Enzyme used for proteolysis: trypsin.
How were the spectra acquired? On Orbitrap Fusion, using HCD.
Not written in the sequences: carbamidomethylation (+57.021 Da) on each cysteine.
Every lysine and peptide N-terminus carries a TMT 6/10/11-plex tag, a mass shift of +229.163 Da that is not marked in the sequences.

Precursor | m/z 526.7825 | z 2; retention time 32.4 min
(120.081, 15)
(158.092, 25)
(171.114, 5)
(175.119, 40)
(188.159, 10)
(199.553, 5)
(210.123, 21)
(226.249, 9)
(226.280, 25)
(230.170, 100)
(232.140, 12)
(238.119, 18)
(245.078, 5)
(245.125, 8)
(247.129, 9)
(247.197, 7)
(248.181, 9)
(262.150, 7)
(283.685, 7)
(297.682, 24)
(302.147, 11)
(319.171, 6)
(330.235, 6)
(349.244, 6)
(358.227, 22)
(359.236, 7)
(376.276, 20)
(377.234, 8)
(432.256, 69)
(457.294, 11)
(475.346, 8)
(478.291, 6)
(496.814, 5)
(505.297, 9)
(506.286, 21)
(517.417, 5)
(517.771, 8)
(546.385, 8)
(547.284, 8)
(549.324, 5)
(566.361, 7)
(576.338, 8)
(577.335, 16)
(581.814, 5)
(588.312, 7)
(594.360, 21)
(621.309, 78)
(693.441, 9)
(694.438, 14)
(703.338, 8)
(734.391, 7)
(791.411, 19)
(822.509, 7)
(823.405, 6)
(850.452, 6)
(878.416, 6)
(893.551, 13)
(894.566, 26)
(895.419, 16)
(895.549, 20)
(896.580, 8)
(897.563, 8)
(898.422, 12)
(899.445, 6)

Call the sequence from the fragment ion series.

Taking the precursor at m/z 526.7825 with its charge of 2+, we get a neutral mass of 1051.550 Da.

y ions: C-terminus first, starting mass water plus a proton (19.018):
y1 175.119: +156.101 = R
y2 262.150: +87.031 = S
y3 319.171: +57.021 = G
y4 432.256: +113.085 = L/I
y5 547.284: +115.028 = D
Subtracting the last y ion from MH+: 505.27 = possibly E + F, after taking off the terminal +229.16 (order not shown)

b ladder (N-terminus first), start = proton (1.007):
b1 377.234: +376.227 = F with the terminal +229.16
b2 506.286: +129.052 = E
b3 621.309: +115.023 = D
b4 734.391: +113.082 = L/I
b5 791.411: +57.020 = G
MH+ - H2O - last b ion: 243.14 = possibly R + S (order not shown)

The match is the peptide FEDLGSR. Its calculated mass is 1051.550 Da. Telling L from I takes more than these masses.

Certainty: 0.99
Fragment annotation: 175.119: y1 | 262.150: y2 | 319.171: y3 | 432.256: y4 | 547.284: y5 | 377.234: b1 | 506.286: b2 | 621.309: b3 | 734.391: b4 | 791.411: b5 | 158.092: y1-NH3 | 245.125: y2-NH3 | 302.147: y3-NH3 | 349.244: a1 | 478.291: a2 | 517.771: prec-H2O++ | 120.081: imm(F) | 230.170: intact tag